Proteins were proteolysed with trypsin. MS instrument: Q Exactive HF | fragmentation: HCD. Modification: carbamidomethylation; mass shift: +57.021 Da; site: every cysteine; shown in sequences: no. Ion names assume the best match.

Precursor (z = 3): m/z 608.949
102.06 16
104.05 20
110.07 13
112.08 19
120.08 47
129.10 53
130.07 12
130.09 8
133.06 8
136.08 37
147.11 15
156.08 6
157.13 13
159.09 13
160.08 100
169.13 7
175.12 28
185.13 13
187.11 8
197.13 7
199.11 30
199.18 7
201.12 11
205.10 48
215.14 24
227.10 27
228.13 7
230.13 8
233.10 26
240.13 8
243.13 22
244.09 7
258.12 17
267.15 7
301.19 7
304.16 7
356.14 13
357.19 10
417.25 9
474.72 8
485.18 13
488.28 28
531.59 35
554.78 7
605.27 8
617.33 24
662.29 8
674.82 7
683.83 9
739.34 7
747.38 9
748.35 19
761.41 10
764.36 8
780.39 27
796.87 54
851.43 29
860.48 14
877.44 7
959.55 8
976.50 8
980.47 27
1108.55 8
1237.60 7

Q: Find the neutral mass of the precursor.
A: Neutral mass: 1823.825 Da; formula: (m/z − 1.00728) × 3.

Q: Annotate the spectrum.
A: 175.12 = y1+; 304.16 = y2+; 417.25 = y3+; 488.28 = y4+; 617.33 = y5+; 780.39 = y6+; 851.43 = y7+; 980.47 = y8+; 1108.55 = y9+; 554.78 = y9++; 1237.60 = y10+; 683.83 = y11++; 748.35 = y12++; 796.87 = y13++; 531.59 = y13+++; 233.10 = b2+; 674.82 = y11-H2O++; 739.34 = y12-H2O++; 205.10 = a2+; 356.14 = internal-PEE; 485.18 = internal-PEEE; 102.06 = Imm-E; 104.05 = Imm-M; 136.08 = Imm-Y

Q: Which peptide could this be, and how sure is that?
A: MTPEEEKEAYEALER [almost certain, 99%]